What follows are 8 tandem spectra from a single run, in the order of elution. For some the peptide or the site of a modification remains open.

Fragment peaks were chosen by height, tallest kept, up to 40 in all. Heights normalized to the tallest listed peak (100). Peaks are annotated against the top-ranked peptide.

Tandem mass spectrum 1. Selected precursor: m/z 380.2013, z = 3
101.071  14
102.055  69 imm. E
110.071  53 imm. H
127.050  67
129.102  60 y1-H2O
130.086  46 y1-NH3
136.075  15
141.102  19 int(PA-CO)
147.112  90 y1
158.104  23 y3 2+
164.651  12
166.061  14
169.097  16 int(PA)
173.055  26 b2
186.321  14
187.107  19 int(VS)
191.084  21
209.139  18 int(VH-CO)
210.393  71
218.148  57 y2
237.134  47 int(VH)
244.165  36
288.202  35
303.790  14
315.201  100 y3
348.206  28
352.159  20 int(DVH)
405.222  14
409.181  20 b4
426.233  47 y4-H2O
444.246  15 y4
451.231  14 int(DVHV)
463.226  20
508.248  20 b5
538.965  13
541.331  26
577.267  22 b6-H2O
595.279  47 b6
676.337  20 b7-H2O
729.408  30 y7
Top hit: GDVHVSVEPAK picked at isotope +1 0.99
Matched intensity: 68%

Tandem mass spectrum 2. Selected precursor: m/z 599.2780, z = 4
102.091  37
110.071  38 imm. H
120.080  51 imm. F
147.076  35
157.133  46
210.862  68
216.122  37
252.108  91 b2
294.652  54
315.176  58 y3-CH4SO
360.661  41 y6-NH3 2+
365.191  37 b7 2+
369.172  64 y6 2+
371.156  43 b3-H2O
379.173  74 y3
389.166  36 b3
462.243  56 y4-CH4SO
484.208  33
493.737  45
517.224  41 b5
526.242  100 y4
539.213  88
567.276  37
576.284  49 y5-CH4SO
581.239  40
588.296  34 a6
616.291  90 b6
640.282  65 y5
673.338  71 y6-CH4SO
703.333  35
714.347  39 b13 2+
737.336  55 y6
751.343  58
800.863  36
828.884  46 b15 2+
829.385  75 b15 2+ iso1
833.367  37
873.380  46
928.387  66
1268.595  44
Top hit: NHHAGVIC(cam)ERPGVNDPNFGM(ox)R picked at isotope +1 0.90; alternatively NHHAGVIC(cam)ERPGVN(deam)DPNFGM(ox)R 0.05
Matched intensity: 60%

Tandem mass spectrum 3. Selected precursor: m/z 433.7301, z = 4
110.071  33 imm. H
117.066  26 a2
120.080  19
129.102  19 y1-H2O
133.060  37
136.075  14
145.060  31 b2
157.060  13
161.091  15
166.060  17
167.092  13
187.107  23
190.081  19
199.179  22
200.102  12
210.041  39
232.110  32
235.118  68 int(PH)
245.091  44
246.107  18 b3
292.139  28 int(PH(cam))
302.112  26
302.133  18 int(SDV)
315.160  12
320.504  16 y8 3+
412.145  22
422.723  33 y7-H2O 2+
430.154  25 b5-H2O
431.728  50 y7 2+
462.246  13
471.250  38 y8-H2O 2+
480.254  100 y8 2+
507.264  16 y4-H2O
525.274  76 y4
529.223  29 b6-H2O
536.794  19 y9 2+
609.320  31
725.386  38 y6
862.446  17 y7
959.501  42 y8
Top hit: SGTSDVILPHTVPH(cam)SK 0.30; alternatively SGTSDVILPHTVPHSK(cam) 0.10; alternatively another sequence or form 0.60

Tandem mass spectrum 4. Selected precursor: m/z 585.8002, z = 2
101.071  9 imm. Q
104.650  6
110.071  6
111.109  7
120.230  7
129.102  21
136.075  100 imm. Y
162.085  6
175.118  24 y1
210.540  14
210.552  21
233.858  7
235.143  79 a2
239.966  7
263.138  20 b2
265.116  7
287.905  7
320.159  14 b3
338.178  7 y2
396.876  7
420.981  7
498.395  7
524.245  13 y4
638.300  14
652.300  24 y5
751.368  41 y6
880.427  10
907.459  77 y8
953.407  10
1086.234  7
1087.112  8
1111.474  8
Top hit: YVGVVQGEYR picked at isotope +1 0.99
Matched intensity: 67%

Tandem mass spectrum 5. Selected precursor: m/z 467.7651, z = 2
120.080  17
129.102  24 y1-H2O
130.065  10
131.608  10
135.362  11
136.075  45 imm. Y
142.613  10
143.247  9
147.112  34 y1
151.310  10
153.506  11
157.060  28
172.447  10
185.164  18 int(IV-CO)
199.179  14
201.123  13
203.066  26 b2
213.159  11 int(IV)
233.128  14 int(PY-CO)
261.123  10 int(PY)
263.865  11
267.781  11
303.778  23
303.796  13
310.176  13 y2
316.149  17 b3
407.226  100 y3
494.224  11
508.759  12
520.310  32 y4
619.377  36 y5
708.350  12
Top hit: SDIVLPYK 0.99
Matched intensity: 61%
Cleavage: one end was not made by the enzyme

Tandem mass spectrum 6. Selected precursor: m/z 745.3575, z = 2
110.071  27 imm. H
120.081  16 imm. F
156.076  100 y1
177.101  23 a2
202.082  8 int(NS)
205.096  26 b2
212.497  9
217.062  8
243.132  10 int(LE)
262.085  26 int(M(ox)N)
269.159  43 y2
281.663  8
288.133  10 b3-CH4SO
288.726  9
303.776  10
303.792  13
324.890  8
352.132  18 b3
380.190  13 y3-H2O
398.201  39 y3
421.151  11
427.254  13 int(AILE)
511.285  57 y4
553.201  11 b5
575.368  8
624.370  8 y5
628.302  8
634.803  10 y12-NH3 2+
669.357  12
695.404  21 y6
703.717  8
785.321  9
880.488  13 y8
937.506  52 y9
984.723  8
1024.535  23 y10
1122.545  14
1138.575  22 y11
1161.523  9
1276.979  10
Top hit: GFM(ox)NSGGQAILEIH 0.99
Matched intensity: 78%
Cleavage: one end was not made by the enzyme

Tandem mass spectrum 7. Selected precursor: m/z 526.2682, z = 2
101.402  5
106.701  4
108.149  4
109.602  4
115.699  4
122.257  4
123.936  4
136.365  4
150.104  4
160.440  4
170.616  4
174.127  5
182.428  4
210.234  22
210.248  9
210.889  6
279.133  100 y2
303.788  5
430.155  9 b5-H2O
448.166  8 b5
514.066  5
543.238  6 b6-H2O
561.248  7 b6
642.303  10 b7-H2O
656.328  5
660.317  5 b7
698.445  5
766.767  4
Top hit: SGTSDIVLPY 0.85; alternatively another sequence or form 0.15
Matched intensity: 55%
Cleavage: one end was not made by the enzyme

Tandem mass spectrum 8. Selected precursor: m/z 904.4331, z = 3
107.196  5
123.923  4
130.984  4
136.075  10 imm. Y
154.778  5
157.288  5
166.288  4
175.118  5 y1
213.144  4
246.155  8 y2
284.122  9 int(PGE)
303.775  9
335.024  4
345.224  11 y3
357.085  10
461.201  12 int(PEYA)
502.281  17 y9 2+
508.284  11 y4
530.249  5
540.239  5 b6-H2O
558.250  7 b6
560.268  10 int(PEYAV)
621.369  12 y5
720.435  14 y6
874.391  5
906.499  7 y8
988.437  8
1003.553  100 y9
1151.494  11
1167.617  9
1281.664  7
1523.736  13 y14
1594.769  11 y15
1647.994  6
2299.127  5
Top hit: ASN(deam)GQVPEYAVAGGENYPGEVLYVAR 0.85; alternatively ASNGQ(deam)VPEYAVAGGENYPGEVLYVAR 0.05
Matched intensity: 70%

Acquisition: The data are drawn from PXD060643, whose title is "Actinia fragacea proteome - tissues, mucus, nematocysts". Taxonomy: Actinia fragacea. The sample was digested using trypsin. Tandem mass spectra were obtained on Q Exactive HF by means of HCD fragmentation.